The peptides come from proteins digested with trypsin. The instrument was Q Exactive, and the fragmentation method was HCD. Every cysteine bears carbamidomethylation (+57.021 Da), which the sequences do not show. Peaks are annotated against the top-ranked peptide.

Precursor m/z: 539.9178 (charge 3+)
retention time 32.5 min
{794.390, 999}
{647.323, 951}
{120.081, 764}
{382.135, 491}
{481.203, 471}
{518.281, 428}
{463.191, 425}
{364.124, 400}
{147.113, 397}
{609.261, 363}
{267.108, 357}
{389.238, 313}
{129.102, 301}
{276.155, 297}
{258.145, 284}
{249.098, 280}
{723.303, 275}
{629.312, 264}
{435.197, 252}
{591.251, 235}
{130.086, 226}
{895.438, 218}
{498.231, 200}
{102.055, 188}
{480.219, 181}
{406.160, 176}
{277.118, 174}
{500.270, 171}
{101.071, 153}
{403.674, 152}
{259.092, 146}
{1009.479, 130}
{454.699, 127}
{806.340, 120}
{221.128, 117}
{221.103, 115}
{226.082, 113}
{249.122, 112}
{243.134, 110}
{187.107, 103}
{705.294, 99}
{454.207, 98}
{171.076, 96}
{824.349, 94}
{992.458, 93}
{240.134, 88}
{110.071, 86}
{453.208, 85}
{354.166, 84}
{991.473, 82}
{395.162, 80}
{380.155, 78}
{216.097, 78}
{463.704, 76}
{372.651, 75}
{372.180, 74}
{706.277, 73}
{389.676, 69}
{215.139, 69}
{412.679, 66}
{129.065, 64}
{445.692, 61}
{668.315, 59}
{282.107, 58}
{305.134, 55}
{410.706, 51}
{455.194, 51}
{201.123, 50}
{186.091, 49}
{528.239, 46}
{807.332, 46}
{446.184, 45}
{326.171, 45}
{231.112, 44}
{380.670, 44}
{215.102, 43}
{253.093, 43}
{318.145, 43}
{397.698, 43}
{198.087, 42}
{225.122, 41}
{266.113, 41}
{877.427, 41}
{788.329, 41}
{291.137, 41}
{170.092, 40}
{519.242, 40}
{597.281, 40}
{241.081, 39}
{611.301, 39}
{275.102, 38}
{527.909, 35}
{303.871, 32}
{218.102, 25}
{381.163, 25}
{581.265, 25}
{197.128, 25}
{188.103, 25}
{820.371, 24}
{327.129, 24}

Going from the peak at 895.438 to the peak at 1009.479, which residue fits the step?
The gap amounts to 114.041; the matching residue is asparagine (N) at residue mass 114.043.

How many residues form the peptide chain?
The peptide is 13 residues long.

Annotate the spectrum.
y6 = 794.39 | y5 = 647.32 | immonium F = 120.08 | b3 = 382.14 | b4 = 481.20 | y4 = 518.28 | b4-H2O = 463.19 | b3-H2O = 364.12 | y1 = 147.11 | b5 = 609.26 | b2 = 267.11 | y3 = 389.24 | y1-H2O = 129.10 | y2 = 276.16 | y2-H2O = 258.15 | b2-H2O = 249.10 | b6 = 723.30 | y5-H2O = 629.31 | b5-H2O = 591.25 | y1-NH3 = 130.09 | y7 = 895.44 | a1 = 102.06 | internal-HDVQ = 480.22 | internal-FEE = 406.16 | internal-FE = 277.12 | y4-H2O = 500.27 | immonium Q = 101.07 | b7-H2O^2+ = 403.67 | internal-EE = 259.09 | y8 = 1009.48 | b7-H2O = 806.34 | internal-TF-CO = 221.13 | internal-TF = 249.12 | internal-EL = 243.13 | internal-DV-CO = 187.11 | b6-H2O = 705.29 | b7 = 824.35 | y8-NH3 = 992.46 | immonium H = 110.07 | a4 = 453.21 | y8-H2O = 991.47 | internal-NT = 216.10 | b6-NH3 = 706.28 | internal-EL-CO = 215.14 | b7^2+ = 412.68 | b5^2+ = 305.13 | b7-NH3 = 807.33 | internal-TF-H2O = 231.11 | internal-DV = 215.10 | internal-HD = 253.09 | y6^2+ = 397.70 | internal-NT-H2O = 198.09 | internal-EL-H2O = 225.12 | y7-H2O = 877.43 | internal-FEEL = 519.24 | internal-EE-H2O = 241.08 | a5 = 581.27 | internal-NT-CO = 188.10

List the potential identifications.
* EHDVQNTFEELEK: 99%

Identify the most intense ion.
It is y6 at m/z 794.390: the last 6 residues (FEELEK), charge 1+.

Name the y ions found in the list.
y1, y2, y3, y4, y5, y6, y7 and y8.

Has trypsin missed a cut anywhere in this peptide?
No missed sites.

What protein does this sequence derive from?
3-oxoacyl-[acyl-carrier-protein] reductase (CBR4, Q8N4T8), residues 60 to 72.